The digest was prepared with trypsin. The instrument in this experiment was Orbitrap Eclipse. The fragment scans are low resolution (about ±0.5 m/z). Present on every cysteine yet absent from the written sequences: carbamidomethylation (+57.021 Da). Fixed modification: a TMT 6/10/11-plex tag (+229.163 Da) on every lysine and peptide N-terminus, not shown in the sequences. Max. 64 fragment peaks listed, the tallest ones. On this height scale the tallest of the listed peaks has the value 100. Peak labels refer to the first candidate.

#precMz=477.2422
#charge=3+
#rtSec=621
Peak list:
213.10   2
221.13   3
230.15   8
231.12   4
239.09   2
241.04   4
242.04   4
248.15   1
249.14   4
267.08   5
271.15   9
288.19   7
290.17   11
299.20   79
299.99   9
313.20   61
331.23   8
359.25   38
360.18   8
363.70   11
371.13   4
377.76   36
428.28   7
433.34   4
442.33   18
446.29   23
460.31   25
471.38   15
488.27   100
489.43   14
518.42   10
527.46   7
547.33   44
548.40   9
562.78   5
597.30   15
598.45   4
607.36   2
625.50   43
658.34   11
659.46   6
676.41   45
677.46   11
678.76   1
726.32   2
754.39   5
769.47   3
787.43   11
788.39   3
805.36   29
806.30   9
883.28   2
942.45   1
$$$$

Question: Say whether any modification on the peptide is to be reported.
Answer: None.

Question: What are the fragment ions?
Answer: y2+ +IR (288.19) | y4+ +SA (446.29) | y5+ +T (547.33) | y6+ +E (676.41) | y7+ +E (805.36) | y8+ +H (942.45) | b2+ +EE (488.27) | b3+ +H (625.50) | b3++ (313.20) | b4+ +E (754.39) | b4++ (377.76) | b5++ +E (442.33) | y2-NH3+ (271.15) | y4-H2O+ (428.28) | y6-H2O+ (658.34) | y7-H2O+ (787.43) | b5-H2O++ (433.34) | b8-H2O++ (562.78) | a1+ (331.23) | a2+ (460.31) | a3+ (597.30) | y3+ or b1+ (359.25) | precursor-H2O+++ (471.38) | b2+ 13C (489.43) | y5+ 13C (548.40) | y6-H2O+ 13C (659.46) | y6+ 13C (677.46) | y7+ 13C (806.30)

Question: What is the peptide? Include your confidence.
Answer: EEHEETSAIR
Conf.: confident